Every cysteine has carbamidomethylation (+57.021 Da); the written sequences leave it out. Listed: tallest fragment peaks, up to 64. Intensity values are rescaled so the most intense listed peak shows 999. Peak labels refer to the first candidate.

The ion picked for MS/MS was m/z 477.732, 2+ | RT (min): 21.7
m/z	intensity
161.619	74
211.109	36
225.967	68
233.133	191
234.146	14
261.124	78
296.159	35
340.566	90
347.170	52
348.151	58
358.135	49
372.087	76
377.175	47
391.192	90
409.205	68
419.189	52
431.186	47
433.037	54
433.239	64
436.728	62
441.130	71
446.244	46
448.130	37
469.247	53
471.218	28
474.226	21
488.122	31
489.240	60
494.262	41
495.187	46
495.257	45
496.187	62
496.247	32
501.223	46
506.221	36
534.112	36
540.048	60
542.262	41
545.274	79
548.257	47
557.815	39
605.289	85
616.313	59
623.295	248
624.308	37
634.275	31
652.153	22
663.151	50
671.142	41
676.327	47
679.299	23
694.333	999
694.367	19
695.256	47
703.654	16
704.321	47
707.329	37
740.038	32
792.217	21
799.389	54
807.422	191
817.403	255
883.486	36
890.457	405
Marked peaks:
a2 233.133
b2 261.124
int AEF 348.151
int AEFA 419.189
y4 494.262
y5-H2O 605.289
y5 623.295
y6-H2O 676.327
b6 679.299
y6 694.333
y7 807.422
Best hit: M(ox)IAEFAEK - 0.99
Calculated monoisotopic mass: 953.4528 Da; Bonds covered: 5 of 7; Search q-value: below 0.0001; Taxon: Bos taurus; Neutral mass: 953.449 Da; Stretches of unproven order: F5-A6, E7-K8

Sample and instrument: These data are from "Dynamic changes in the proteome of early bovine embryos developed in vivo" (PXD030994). Taxonomy: Bos taurus. Experimental condition: strain: Holstein (donor dams); material: pooled embryos; setting: developed in vivo; time: 8-12 cell stage. The protease here was trypsin. The data come from timsTOF Pro.